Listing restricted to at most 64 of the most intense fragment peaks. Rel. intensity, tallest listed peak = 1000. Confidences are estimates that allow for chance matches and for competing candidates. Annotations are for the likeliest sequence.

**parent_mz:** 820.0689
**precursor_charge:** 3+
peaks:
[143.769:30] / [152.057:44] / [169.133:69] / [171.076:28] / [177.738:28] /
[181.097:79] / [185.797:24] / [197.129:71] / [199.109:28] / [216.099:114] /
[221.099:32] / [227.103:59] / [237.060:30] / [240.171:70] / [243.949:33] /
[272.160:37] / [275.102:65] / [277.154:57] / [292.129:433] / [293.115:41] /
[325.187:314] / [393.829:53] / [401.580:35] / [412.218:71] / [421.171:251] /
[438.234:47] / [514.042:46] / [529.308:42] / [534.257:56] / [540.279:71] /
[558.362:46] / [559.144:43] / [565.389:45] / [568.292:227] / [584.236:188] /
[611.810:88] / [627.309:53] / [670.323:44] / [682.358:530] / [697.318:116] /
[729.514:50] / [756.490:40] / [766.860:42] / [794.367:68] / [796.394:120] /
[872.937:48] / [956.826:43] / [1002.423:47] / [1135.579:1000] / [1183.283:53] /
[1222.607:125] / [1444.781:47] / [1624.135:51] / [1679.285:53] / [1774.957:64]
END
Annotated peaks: y3 = 438.234, y5 = 682.358, y6 = 796.394, y9 = 1135.579, y9 2+ = 568.292, y10 = 1222.607, y10 2+ = 611.810, b2 = 292.129, b3 = 421.171, b4 = 584.236, b5 = 697.318, b6 = 794.367, y16-NH3 2+ = 872.937, b2-NH3 = 275.102, int PV-CO = 169.133, int PV = 197.129, int PE-CO = 199.109, int QS = 216.099, int PE = 227.103, int YI = 277.154, int EY = 293.115, int PVQ = 325.187, int PVQS = 412.218, int QEYI = 534.257, int PVQSGA = 540.279
Possible peptides:
#1 YQEYIPVQSGASPELNPFYQK - 0.99
Modified residues: none | Elemental formula: C114H164N26O35 | Error: -0.2 ppm | Share of listed intensity explained: 76% | Bond coverage: 10 of 20 | Source protein: ATP-dependent RNA helicase DHX29 (Dhx29, Q6PGC1) | Taxon: Mus musculus | Precursor neutral mass: 2457.185 Da | Order not shown by the fragments: Y1-Q2, V7-A11, P13-L15, P17-F18, Y19-K21

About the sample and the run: Organism of origin: Mus musculus. Experimental condition: material: RNA pull-down eluate from differentiated neuronal cell lysate; extract: desthiobiotinylated RNA affinity purification. Proteolytic enzyme: trypsin. Analysis was carried out on Q Exactive HF. The software merged each recognised isotope cluster into one peak at charge 1.